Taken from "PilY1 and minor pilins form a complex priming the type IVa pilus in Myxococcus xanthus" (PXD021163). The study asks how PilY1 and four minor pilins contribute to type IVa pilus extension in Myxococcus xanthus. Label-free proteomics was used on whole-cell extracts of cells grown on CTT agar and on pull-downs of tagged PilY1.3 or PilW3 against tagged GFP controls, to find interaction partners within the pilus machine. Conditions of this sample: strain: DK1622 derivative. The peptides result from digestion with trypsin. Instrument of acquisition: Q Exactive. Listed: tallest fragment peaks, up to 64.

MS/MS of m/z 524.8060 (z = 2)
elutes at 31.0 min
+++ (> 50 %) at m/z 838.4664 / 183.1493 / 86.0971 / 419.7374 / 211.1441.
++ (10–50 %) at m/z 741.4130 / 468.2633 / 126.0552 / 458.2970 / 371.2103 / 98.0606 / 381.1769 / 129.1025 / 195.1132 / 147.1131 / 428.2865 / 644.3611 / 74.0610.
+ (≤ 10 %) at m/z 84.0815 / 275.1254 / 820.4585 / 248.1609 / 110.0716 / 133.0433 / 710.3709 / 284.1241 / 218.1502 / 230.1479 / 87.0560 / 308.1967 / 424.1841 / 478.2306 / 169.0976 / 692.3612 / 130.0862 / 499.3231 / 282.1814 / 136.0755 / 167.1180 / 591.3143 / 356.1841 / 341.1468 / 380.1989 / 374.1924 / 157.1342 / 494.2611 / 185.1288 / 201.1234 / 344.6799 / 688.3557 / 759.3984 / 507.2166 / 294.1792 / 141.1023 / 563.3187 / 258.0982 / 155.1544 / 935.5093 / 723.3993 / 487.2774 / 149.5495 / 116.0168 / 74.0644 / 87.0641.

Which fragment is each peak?
147.1131 [y1 +K] | 248.1609 [y2 +T] | 458.2970 [y4 +PL] | 644.3611 [y6 +GE] | 741.4130 [y7 +P] | 371.2103 [y7^2] | 838.4664 [y8 +P] | 419.7374 [y8^2] | 468.2633 [y9^2 +P] | 211.1441 [b2 +LP] | 308.1967 [b3 +P] | 591.3143 [b6 +PGE] | 129.1025 [y1-H2O] | 130.0862 [y1-NH3] | 230.1479 [y2-H2O] | 723.3993 [y7-H2O] | 820.4585 [y8-H2O] | 183.1493 [a2] | 563.3187 [a6] | 167.1180 [int(PP-CO)] | 195.1132 [int(PP)] | 284.1241 [int(PGE)] | 381.1769 [int(PPGE)] | 478.2306 [int(PPPGE)] | 494.2611 [int(PGEPL)] | 74.0610 [immonium T] | 84.0815 [immonium K-NH3] | 86.0971 [immonium L/I]

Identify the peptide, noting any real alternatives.
LPPPGEPLTK - firm, 99%
Another precursor seems to contribute: HHVISNASC[+57.0215]TTNC[+57.0215]LAPIAK, 4+, precursor 524.26. Ions: 218.1502 [y2] | 275.1254 [b2] | 374.1924 [b3] | 428.2865 [y4] | 487.2774 [b4] | 499.3231 [y5] | 688.3557 [b6]